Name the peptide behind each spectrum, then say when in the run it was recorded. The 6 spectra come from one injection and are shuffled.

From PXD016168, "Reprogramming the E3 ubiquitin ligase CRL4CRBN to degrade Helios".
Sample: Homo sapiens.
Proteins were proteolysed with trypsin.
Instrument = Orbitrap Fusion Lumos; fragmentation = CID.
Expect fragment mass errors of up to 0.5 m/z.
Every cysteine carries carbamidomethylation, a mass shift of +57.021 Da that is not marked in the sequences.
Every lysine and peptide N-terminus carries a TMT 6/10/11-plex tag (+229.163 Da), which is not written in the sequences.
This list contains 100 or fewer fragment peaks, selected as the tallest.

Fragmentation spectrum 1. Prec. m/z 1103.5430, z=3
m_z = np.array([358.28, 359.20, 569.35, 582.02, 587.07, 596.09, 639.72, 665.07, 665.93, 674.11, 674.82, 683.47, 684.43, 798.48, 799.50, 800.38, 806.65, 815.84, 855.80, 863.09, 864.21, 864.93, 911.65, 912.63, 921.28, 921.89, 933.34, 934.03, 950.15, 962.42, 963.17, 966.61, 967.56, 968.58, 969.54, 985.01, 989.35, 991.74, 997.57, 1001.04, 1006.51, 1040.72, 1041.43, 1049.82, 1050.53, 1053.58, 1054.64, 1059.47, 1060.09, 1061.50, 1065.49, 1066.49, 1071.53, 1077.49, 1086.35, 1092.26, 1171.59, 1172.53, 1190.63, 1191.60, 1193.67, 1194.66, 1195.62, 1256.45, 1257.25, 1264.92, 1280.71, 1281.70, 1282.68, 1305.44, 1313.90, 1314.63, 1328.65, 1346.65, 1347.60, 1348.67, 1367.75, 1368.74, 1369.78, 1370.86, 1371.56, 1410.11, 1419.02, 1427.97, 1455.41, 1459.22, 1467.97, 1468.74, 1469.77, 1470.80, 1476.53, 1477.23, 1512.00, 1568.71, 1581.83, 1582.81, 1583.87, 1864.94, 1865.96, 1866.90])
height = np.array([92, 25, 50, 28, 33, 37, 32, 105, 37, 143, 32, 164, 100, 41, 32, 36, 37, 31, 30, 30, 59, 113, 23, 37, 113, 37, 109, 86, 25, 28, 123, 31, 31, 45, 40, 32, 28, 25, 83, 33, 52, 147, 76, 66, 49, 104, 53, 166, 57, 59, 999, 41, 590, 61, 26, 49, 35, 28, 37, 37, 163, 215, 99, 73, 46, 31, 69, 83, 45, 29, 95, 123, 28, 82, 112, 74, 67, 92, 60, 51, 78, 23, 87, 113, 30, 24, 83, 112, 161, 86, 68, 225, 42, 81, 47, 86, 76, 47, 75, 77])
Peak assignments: 569.35 = y_5, 683.47 = y_6 +N, 798.48 = y_7 +D, 911.65 = y_8 +L, 968.58 = y_9 +G, 1193.67 = y_11 +PQ, 1280.71 = y_12 +S, 1367.75 = y_13 +S, 1468.74 = y_14 +T, 1581.83 = y_15 +I, 1864.94 = y_18 +PGE, 933.34 = y_18^2+, 1060.09 = y_20^2+ +SS(ph), 1427.97 = y_27^2+, 358.28 = b_1 +Q, 966.61 = b_7, 1053.58 = b_8 +S, 1190.63 = b_9 +H, 921.28 = b_15^2+, 1313.90 = b_23^2+, 1346.65 = b_11-H3PO4, 674.11 = b_11-H3PO4^2+, 1264.92 = b_23-H3PO4^2+, 1419.02 = b_25^2+ or y_27-H2O^2+, 359.20 = b_1 isotope, 1054.64 = b_8 isotope
Possible peptides:
  QPPGTQQSHSS(ph)PGEITSSPQGLDNPALLR, probability 0.95
Recorded at 97.8 min

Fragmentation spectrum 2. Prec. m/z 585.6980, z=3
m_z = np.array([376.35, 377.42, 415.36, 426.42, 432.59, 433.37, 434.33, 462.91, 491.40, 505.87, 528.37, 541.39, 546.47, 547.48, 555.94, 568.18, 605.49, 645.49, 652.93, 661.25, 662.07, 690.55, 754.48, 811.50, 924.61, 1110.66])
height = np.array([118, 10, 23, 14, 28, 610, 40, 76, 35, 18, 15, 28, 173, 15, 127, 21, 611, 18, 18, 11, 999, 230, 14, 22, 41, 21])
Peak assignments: 376.35 = y_1 +K, 433.37 = y_2 +G, 546.47 = y_3 +L, 645.49 = y_4 +V, 754.48 = b_6, 811.50 = b_7 +G, 924.61 = b_8 +I, 462.91 = b_8^2+, 491.40 = b_9^2+ +G, 1110.66 = b_10 +E, 555.94 = b_10^2+, 605.49 = b_11^2+ +V, 662.07 = b_12^2+ +L, 690.55 = b_13^2+ +G, 415.36 = y_2-H2O, 377.42 = y_1 isotope, 434.33 = y_2 isotope, 547.48 = y_3 isotope
Possible peptides:
  PVGSLAGIGEVLGK, probability 0.99
Recorded at 181.4 min

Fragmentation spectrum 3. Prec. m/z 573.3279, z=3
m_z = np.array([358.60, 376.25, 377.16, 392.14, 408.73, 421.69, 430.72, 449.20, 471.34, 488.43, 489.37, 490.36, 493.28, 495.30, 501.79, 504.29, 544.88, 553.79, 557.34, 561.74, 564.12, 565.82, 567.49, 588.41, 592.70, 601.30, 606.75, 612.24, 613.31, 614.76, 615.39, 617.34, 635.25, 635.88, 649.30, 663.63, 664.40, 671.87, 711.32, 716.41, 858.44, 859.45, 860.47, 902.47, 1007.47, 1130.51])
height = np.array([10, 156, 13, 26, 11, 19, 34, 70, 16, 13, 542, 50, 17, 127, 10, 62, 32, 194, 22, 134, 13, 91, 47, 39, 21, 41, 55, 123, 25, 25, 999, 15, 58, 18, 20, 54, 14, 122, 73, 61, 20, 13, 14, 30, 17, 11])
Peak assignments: 376.25 = y_1 +K, 489.37 = y_2 +L, 588.41 = y_3 +V, 504.29 = b_2 +NC, 617.34 = b_3 +L, 716.41 = b_4 +V, 902.47 = b_6 +GE, 1130.51 = b_8 +NN, 565.82 = b_8^2+, 615.39 = b_9^2+ +V, 671.87 = b_10^2+ +L, 567.49 = precursor-H2O^3+, 377.16 = y_1 isotope, 490.36 = y_2 isotope
Possible peptides:
  NCLVGENNVLK, probability 0.99
Recorded at 73.7 min

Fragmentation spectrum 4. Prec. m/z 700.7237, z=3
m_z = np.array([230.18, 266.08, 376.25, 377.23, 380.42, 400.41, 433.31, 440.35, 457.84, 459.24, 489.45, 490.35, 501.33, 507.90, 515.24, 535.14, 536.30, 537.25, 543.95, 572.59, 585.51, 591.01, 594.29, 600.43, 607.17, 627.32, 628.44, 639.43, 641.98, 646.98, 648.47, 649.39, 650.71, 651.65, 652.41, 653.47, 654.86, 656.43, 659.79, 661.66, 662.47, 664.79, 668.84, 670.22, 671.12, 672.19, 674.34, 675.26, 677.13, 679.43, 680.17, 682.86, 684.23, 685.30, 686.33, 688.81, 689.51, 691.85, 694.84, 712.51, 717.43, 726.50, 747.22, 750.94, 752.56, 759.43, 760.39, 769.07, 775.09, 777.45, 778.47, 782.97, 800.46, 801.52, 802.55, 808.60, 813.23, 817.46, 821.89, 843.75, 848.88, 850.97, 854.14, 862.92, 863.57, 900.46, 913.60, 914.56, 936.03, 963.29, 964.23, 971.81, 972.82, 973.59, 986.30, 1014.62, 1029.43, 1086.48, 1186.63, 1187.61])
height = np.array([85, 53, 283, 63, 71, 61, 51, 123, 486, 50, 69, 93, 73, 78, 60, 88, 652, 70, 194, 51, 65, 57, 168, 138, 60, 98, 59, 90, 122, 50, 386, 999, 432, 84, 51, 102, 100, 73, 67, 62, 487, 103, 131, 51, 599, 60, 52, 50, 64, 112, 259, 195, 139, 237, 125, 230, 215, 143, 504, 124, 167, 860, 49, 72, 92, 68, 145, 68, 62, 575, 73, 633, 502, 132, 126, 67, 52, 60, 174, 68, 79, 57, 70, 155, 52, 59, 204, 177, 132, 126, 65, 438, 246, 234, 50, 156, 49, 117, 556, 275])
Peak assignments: 376.25 = y_1 +K, 536.30 = y_2 +C, 649.39 = y_3 +L, 777.45 = y_4 +Q, 1029.43 = y_6 +DH, 515.24 = y_6^2+, 1086.48 = y_7 +G, 543.95 = y_7^2+, 650.71 = y_9^2+ +LT, 750.94 = y_11^2+ +AE, 850.97 = y_13^2+ +TV, 400.41 = b_2 +GI, 501.33 = b_3 +T, 600.43 = b_4 +V, 913.60 = b_7 +AEL, 1014.62 = b_8 +T, 507.90 = b_8^2+, 1186.63 = b_10 +GD, 662.47 = b_11^2+ +H, 726.50 = b_12^2+ +Q, 782.97 = b_13^2+ +L, 862.92 = b_14^2+ +C, 759.43 = y_4-H2O, 760.39 = y_4-NH3, 641.98 = y_9-H2O^2+, 717.43 = b_12-H2O^2+, 594.29 = y_8^2+ or b_10^2+, 653.47 = b_11-H2O^2+ or b_5-H2O, 800.46 = b_6 or y_12^2+, 694.84 = precursor-H2O^3+, 377.23 = y_1 isotope, 537.25 = y_2 isotope, 778.47 = y_4 isotope
Possible peptides:
  GITVAELTGDHQLCK, probability 0.99
Recorded at 101.9 min

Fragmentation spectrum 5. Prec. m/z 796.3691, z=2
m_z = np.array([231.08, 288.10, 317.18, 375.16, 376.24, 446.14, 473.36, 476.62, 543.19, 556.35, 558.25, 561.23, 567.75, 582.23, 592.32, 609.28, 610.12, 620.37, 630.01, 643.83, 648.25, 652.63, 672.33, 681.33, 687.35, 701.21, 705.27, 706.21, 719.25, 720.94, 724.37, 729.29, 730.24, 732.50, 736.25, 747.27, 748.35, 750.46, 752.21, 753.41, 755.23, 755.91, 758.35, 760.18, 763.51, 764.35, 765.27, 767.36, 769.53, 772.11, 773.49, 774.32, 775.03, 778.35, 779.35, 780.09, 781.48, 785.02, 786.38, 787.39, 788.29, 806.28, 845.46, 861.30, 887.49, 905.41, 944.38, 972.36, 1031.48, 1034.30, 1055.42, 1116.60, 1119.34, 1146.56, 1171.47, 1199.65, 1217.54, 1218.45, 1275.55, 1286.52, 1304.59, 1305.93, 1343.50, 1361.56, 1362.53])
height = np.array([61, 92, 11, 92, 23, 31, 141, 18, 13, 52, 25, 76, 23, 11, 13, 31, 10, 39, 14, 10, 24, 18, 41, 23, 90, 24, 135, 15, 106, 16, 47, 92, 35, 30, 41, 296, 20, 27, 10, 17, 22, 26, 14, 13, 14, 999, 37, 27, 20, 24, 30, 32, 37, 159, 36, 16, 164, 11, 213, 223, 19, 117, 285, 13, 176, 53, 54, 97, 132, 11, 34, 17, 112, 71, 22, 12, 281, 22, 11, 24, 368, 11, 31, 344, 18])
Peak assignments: 231.08 = y_2 +PD, 288.10 = y_3 +G, 375.16 = y_4 +S, 446.14 = y_5 +A, 561.23 = y_6 +D, 648.25 = y_7 +S, 705.27 = y_8 +G, 806.28 = y_9 +T, 905.41 = y_10 +V, 558.25 = b_4, 687.35 = b_5 +E, 786.38 = b_6 +V, 887.49 = b_7 +T, 944.38 = b_8 +G, 1031.48 = b_9 +S, 1146.56 = b_10 +D, 1217.54 = b_11 +A, 1304.59 = b_12 +S, 1361.56 = b_13 +G, 1286.52 = b_12-H2O, 787.39 = precursor-H2O^2+, 376.24 = y_4 isotope, 706.21 = y_8 isotope, 1362.53 = b_13 isotope
Possible peptides:
  SGPSEVTGSDASGPD, probability 0.99
Recorded at 19.9 min

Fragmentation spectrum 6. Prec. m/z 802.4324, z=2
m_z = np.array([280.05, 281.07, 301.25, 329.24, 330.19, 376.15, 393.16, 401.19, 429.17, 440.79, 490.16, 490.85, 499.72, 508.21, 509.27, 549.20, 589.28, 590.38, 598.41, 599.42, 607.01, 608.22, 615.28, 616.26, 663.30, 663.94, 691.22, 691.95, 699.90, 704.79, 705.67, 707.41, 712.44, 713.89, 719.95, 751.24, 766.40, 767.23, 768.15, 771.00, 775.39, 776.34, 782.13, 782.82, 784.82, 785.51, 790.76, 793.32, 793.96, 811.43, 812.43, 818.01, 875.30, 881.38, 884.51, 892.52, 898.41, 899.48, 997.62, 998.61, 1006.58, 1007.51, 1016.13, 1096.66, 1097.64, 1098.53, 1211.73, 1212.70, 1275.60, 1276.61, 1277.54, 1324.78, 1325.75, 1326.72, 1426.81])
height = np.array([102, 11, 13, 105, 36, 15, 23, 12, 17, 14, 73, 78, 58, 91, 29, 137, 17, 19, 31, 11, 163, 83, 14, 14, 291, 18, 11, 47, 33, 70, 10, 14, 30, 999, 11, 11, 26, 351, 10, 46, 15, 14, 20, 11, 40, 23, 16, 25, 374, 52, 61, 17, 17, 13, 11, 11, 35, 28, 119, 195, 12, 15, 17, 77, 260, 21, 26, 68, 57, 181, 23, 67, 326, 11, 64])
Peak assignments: 280.05 = y_2 +TC, 393.16 = y_3 +L, 508.21 = y_4 +D, 1275.60 = y_12, 329.24 = b_1 +V, 598.41 = b_4 +PTA, 712.44 = b_5 +N, 811.43 = b_6 +V, 898.41 = b_7 +S, 997.62 = b_8 +V, 1096.66 = b_9 +V, 1211.73 = b_10 +D, 1324.78 = b_11 +L, 490.16 = y_4-H2O, 599.42 = b_4 isotope
Possible peptides:
  VPTANVSVVDLTC, probability 0.99
Recorded at 145.0 min